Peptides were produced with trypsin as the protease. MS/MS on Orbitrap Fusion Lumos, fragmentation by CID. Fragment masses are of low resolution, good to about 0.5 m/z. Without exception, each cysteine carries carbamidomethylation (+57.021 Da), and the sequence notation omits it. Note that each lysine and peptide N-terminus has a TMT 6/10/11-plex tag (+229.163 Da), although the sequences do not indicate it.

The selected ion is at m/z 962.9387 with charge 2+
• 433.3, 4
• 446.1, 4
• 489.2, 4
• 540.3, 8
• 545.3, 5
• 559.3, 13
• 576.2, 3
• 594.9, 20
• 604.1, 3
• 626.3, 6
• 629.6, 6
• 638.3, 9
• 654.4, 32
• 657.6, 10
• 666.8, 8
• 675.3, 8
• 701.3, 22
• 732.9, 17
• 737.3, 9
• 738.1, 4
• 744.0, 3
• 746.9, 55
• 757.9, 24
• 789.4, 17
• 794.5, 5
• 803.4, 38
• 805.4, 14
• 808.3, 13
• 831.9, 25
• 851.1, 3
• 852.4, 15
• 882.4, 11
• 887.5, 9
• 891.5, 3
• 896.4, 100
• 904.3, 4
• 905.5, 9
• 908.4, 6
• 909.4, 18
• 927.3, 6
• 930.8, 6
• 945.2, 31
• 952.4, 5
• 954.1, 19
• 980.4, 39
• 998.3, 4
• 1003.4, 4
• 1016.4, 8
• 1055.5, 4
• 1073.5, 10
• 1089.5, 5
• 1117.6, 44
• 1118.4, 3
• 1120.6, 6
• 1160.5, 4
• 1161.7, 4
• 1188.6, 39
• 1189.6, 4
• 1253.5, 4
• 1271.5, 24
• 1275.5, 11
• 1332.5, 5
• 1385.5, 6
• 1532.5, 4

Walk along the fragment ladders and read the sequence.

The precursor is at m/z 962.9387, its charge is 2+, and its neutral mass is 1923.863 Da.

Starting from water plus a proton (19.018), the y series reads from the C-terminus:
y? 433.3: +414.3 = a gap consistent with G + K(+229.16)
y? 737.3: +304.0 = unidentified residues
y? 808.3: +71.0 = A
y? 945.2: +136.9 = H
y? 1016.4: +71.2 = A
y? 1073.5: +57.1 = G
y? 1271.5: +198.0 = a gap consistent with P + T, or V + V
y? 1385.5: +114.0 = N
y? 1532.5: +147.0 = F
From the last y ion up to MH+: 392.4 = Y with the terminal +229.16

b series | from N-terminus | start H+ (1.007):
b2 540.3: +539.3 = a gap consistent with F + Y, or M(+15.99) + Y, after taking off the terminal +229.16
b3 654.4: +114.1 = N
b5 852.4: +198.0 = a gap consistent with P + T, or V + V
b6 909.4: +57.0 = G
b7 980.4: +71.0 = A
b8 1117.6: +137.2 = H
b9 1188.6: +71.0 = A
b10 1275.5: +86.9 = S
b11 1332.5: +57.0 = G

Joining the ladders at b 1332.5 and y 433.3: 160.1 = C(+57.02)

That gives YFN{198.0}GAHASGC{414.3}; these steps do not settle the rest.

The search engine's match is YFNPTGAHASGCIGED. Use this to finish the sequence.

PT accounts for the 198.0 gap (calc. 198.100).
IGED accounts for the 414.3 gap (calc. 414.175).
Its calculated mass is 1923.862 Da, and the precursor gives 1923.863.

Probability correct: 0.99
Identified fragments:
433.3,y4
540.3,b2
559.3,b8++
576.2,y5-NH3
594.9,b9++
626.3,a3
638.3,b10++
654.4,b3
666.8,b11++
737.3,y7
738.1,y7 isotope
746.9,b12++
757.9,y15-H2O++
803.4,b13++
808.3,y8
831.9,b14++
852.4,b5
891.5,b6-H2O
896.4,b15++
909.4,b6
927.3,y9-H2O
945.2,y9
952.4,a7
954.1,precursor-H2O++
980.4,b7
998.3,y10-H2O
1016.4,y10
1055.5,y11-H2O
1073.5,y11
1089.5,a8
1117.6,b8
1160.5,a9
1188.6,b9
1189.6,b9 isotope
1253.5,y13-H2O
1271.5,y13
1275.5,b10
1332.5,b11
1385.5,y14
1532.5,y15